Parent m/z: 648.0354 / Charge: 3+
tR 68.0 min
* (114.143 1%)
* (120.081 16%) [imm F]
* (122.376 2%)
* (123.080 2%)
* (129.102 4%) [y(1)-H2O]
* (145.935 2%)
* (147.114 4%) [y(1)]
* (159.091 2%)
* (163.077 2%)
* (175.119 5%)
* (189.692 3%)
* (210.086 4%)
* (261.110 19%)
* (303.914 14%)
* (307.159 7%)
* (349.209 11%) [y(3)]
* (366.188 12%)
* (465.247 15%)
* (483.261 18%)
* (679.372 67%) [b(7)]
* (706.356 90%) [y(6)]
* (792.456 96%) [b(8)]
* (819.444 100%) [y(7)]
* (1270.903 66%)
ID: VPIPASNIFAILEDLTTK (very likely, 90%)
Precursor error: +1.1 ppm
Backbone bonds with an ion: 6 of 17
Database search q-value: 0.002
From protein: 6-phosphogluconolactonase (PPAR00522_LOCUS5963, A0A7S0UUJ4)
Residues: 191-208

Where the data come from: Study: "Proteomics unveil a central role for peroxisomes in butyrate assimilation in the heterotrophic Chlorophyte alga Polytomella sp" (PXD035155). Organism: Polytomella sp. SAG 198.80. Proteolysis was carried out with trypsin. Measured on Q Exactive HF.